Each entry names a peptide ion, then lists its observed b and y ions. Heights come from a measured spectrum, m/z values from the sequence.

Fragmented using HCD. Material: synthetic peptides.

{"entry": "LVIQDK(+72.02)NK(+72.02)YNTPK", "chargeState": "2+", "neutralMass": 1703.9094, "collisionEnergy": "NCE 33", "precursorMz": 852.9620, "mz": [147.11,213.16,244.17,326.24,345.21,459.26,622.32,822.44,936.48,1136.59,1251.62,1379.68,1492.76], "I": [15.1,100.0,62.2,8.7,24.5,20.8,33.4,19.8,40.5,24.4,66.3,35.5,19.4], "ann": ["y1+","b2+","y2+","b3+","y3+","y4+","y5+","y6+","y7+","y8+","y9+","y10+","y11+"]}

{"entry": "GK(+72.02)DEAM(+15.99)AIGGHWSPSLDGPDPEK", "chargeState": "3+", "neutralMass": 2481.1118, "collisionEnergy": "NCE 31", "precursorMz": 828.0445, "mz": [147.11,187.09,187.11,258.14,276.16,287.13,373.21,396.17,488.24,571.27,573.25,578.26,585.29,642.31,789.86,791.32,846.40,870.42,881.92,904.41,957.45,990.96,997.95,1018.45,1054.51,1055.48,1112.99,1168.51,1327.62,1464.68,1521.70,1578.72,1762.84], "I": [64.4,0.9,1.5,39.6,15.4,1.8,100.0,4.9,1.2,4.5,4.7,1.2,2.5,42.4,3.6,3.7,5.8,7.7,6.5,13.2,10.6,10.3,10.7,8.9,41.1,6.1,33.6,3.3,15.1,3.5,9.8,5.3,2.3], "ann": ["y1+","b3++","y3++","b2+","y2+","b5++","y3+","b7++","y4+","y11++","b5+","b11++","y5+","y6+","y15++","b7+","y16++","y8+","y17++","b8+","y9+","y19++","b19++","b10+","y10+","y20++","y21++","b22++","y12+","y13+","y14+","y15+","y17+"]}

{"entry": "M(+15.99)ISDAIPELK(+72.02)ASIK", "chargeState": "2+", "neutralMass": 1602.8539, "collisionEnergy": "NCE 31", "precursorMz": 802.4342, "mz": [147.11,260.20,261.13,347.23,348.16,418.27,463.19,534.22,629.32,647.31,731.47,744.36,860.51,957.56,986.49,1070.65,1141.68,1186.60,1256.71,1343.74], "I": [32.3,3.7,43.4,10.1,23.4,12.1,29.8,45.0,6.8,8.6,1.8,3.4,3.9,100.0,2.1,6.9,1.7,1.2,0.9,22.7], "ann": ["y1+","y2+","b2+","y3+","b3+","y4+","b4+","b5+","b11++","b6+","y6+","b7+","y7+","y8+","b9+","y9+","y10+","b10+","y11+","y12+"]}

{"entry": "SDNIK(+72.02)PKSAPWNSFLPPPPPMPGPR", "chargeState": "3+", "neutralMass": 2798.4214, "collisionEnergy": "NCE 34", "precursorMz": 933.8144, "mz": [175.12,272.17,317.11,376.20,424.73,430.19,473.25,521.78,727.36,749.37,751.39,752.39,848.44,855.46,945.50,1013.53,1042.55,1155.63,1296.66], "I": [12.9,11.5,6.6,16.4,26.7,4.7,30.0,26.7,5.9,4.6,11.4,7.6,31.5,5.1,21.3,13.8,100.0,6.1,5.9], "ann": ["y1+","y2+","b3+","y7++","y8++","b4+","y9++","y10++","b6+","b13++","y7+","y14++","y8+","b7+","y9+","b9+","y10+","y11+","b11+"]}

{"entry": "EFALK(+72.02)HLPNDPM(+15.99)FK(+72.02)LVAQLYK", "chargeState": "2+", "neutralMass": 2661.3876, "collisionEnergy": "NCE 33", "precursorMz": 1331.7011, "mz": [147.11,277.12,310.18,348.16,423.26,461.24,551.32,622.36,661.36,721.42,798.41,834.51,911.50,914.95,971.49,1237.62,1425.78,1628.78,1751.90], "I": [20.3,8.9,24.0,45.5,12.8,16.2,17.9,41.2,32.7,18.8,92.9,23.9,100.0,8.9,6.3,39.3,27.3,9.7,26.3], "ann": ["y1+","b2+","y2+","b3+","y3+","b4+","y4+","y5+","b5+","y6+","b6+","y7+","b7+","b14++","b15++","b10+","y11+","b13+","y14+"]}

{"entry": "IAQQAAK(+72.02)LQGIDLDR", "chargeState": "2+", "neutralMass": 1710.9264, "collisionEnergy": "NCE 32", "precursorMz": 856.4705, "mz": [175.12,185.13,290.15,313.19,403.23,441.25,512.28,518.26,565.31,583.32,600.83,631.34,688.36,700.38,764.41,783.44,816.42,896.52,929.51,1024.58,1081.60,1129.62,1194.68,1200.66,1271.70,1399.75,1527.81,1598.85], "I": [68.7,32.6,14.4,54.9,55.2,21.4,25.5,47.3,10.0,20.0,1.2,16.1,96.8,4.1,0.5,17.2,71.0,10.4,100.0,1.2,5.7,62.5,1.0,94.0,93.1,31.7,2.8,5.2], "ann": ["y1+","b2+","y2+","b3+","y3+","b4+","b5+","y4+","y9++","b6+","y10++","y5+","y6+","y12++","y13++","b7+","y7+","b8+","y8+","b9+","b10+","y9+","b11+","y10+","y11+","y12+","y13+","y14+"]}